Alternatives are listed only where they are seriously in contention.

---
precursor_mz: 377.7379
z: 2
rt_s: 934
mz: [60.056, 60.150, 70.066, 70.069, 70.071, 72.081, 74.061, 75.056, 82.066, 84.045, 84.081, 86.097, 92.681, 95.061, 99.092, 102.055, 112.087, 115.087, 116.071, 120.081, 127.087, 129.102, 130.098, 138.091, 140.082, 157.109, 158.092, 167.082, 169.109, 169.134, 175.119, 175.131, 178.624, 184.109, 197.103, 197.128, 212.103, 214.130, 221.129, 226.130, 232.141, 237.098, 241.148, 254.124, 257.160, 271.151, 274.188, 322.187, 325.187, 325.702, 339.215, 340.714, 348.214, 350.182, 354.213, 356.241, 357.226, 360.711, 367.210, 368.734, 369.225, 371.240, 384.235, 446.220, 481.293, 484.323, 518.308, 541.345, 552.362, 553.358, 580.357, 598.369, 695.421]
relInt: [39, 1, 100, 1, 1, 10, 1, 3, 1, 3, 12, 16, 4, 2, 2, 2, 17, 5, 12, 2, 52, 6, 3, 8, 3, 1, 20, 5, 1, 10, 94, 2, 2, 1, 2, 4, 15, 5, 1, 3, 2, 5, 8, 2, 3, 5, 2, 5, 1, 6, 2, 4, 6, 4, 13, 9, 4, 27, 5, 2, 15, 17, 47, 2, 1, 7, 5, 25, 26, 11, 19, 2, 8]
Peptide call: RGGLPVR 0.99
Elemental formula: C32H59N13O8; Mass error: +0.4 ppm; Share of listed intensity explained: 64%; Bonds covered: 6 of 6; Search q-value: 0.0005; Precursor neutral mass: 753.461 Da; Residues the ladder does not order: none
What each peak is:
- 70.066: immonium P
- 72.081: immonium V
- 86.097: immonium L/I
- 112.087: immonium R-NH3
- 157.109: y1-H2O
- 158.092: y1-NH3
- 169.134: int. PV-CO
- 175.119: y1
- 184.109: b4-NH3++
- 197.103: b2-NH3
- 197.128: int. PV
- 214.130: b2
- 232.141: b5-H2O++
- 241.148: b5++
- 254.124: b3-NH3
- 257.160: y2-NH3
- 271.151: b3
- 274.188: y2
- 325.187: int. GGLP
- 354.213: y3-NH3
- 356.241: a4
- 367.210: b4-NH3
- 368.734: precursor-H2O++
- 369.225: precursor-NH3++
- 371.240: y3
- 384.235: b4
- 481.293: b5
- 484.323: y4
- 541.345: y5
- 552.362: a6
- 580.357: b6
- 598.369: y6

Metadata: Proteins were subjected to digestion with trypsin. Which fragmentation method? HCD.